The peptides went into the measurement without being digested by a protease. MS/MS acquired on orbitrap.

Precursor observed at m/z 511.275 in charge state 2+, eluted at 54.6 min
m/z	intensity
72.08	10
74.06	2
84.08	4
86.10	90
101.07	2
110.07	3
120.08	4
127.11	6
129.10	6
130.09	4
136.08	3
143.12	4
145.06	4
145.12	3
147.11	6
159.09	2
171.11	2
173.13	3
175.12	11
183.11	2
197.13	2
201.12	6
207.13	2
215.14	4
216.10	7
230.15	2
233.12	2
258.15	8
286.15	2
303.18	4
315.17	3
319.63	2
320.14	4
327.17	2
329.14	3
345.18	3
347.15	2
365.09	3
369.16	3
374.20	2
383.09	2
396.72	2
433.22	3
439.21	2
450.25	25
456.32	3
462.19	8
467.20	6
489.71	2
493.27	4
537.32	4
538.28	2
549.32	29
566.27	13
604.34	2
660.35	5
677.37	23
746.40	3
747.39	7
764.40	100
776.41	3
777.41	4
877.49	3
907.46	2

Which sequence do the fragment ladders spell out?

Precursor: m/z 511.275; charge: 2+; neutral mass: 1020.535 Da.

We read the y series from the C-terminus, starting from water plus a proton (19.018):
y1 175.12: +156.10 = R
y2 303.18: +128.06 = Q
y3 450.25: +147.07 = F
y4 549.32: +99.07 = V
y5 677.37: +128.05 = Q
y6 764.40: +87.03 = S
y7 877.49: +113.09 = L/I
Subtracting the last y ion from MH+: 144.05 = a gap (could be G + S, in either order)

b ladder (N-terminus first), start = proton (1.007):
b2 145.06: +144.05 = a gap (could be G + S, in either order)
b3 258.15: +113.09 = L/I
b4 345.18: +87.03 = S

That gives (144.05 Da)LSQVFQR; these steps do not settle the rest. L stands for leucine or isoleucine, which have the same mass.

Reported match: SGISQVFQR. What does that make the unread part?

144.05 Da is SG, whose residues add up to 144.053.
The peptide's calculated mass is 1020.535 Da.

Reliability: 0.99
Labelled peaks:
764.40 → y6
86.10 → imm. L/I
549.32 → y4
450.25 → y3
677.37 → y5
175.12 → y1
72.08 → imm. V
258.15 → b3
216.10 → int SQ
747.39 → y6-NH3
201.12 → int IS
660.35 → y5-NH3
145.06 → b2
303.18 → y2
120.08 → imm. F
143.12 → int GI-CO
746.40 → y6-H2O
345.18 → b4
315.17 → int SQV
433.22 → y3-NH3
877.49 → y7
173.13 → int IS-CO
327.17 → b4-H2O
230.15 → a3
101.07 → imm. Q
286.15 → y2-NH3
171.11 → int GI
183.11 → int IS-H2O
374.20 → y6-NH3++